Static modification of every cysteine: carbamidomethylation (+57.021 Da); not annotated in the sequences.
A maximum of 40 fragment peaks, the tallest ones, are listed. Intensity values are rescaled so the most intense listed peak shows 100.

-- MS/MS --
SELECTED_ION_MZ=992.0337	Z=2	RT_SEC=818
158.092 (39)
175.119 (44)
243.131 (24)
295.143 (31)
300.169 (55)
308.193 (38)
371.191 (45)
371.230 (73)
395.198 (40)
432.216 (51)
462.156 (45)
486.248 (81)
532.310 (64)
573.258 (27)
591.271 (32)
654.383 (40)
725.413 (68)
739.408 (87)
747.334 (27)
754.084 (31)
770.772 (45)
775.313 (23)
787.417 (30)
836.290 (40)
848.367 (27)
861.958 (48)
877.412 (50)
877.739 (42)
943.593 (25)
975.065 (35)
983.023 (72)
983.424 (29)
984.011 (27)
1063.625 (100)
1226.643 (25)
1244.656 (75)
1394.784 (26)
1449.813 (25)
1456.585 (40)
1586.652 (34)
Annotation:
y1 +R	175.119
y3 +QE	432.216
y6 +PPL	739.408
y9 +PVK	1063.625
y9++	532.310
y13	1449.813
y13++	725.413
b2 +EI	243.131
b3 +Q	371.191
b5 +YG	591.271
b11	1244.656
y1-NH3	158.092
y15-H2O++	861.958
b5-H2O	573.258
b7-NH3	775.313
b11-H2O	1226.643
parent-H2O++	983.023
internal PPL	308.193
Ranked matches:
  EIQYGSNKPVKPPLQER, probability 99%
Molecular formula: C88H143N25O27 | Precursor error: -2.9 ppm | Cleavages seen: 8 of 16 | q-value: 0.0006 | Taxon: Equus caballus | Measured neutral mass: 1982.053 Da | Residues whose order the peaks leave open: E1-I2, S6-K8, P9-K11, P12-L14, Q15-E16

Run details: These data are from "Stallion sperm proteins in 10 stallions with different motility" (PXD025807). The sample was obtained from Equus caballus. Conditions of this sample: material: spermatozoa; method: reversed-phase UHPLC, positive ESI, Q-TOF, auto MS/MS, label-free. The protease used was trypsin. Fragmentation method: CID.